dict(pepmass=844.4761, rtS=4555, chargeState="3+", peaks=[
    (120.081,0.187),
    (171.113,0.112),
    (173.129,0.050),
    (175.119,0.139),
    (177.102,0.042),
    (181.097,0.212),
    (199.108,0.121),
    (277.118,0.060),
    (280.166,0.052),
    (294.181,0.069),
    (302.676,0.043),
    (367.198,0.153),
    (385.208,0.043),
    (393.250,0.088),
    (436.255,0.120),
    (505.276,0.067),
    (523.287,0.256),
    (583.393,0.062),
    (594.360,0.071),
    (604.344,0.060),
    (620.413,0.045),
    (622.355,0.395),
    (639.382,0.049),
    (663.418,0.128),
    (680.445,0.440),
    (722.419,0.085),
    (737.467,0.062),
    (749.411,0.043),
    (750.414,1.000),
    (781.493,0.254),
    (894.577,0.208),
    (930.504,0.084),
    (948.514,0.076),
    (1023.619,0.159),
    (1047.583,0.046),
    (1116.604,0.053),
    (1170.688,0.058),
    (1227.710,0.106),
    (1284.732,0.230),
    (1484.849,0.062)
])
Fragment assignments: 120.081 is imm F, 171.113 is int(LG), 175.119 is y1, 181.097 is int(PT-H2O), 199.108 is int(PT), 277.118 is int(FE), 294.181 is int(PPV), 385.208 is int(PTVS), 393.250 is int(PPVV), 436.255 is b1, 505.276 is b2-H2O, 523.287 is b2, 583.393 is y5, 594.360 is a3, 604.344 is b3-H2O, 622.355 is b3, 663.418 is y6-NH3, 680.445 is y6, 722.419 is a4, 750.414 is b4, 781.493 is y7, 894.577 is y8, 930.504 is b6-H2O, 948.514 is b6, 1023.619 is y9, 1047.583 is b7, 1116.604 is b8-H2O, 1170.688 is y10, 1227.710 is y11, 1284.732 is y12, 1484.849 is y14
Best hit: (tmtpro)-MSVQPTVSLGGFEITPPVVLR, firm
Modified residues: a TMTpro tag on the N-terminus
Monoisotopic mass: 2530.4154 Da
Precursor error: -3.5 ppm
Bond coverage: 15 of 20
Source protein: Nucleophosmin (NPM1, P06748)
Protein positions: 81-101
Species: Homo sapiens

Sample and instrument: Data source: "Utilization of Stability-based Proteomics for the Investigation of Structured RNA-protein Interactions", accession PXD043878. The biological material was derived from Homo sapiens. Experimental condition: strain: LNCaP; material: nuclear lysate. Enzyme: trypsin. Measured on Orbitrap Exploris 480 (HCD).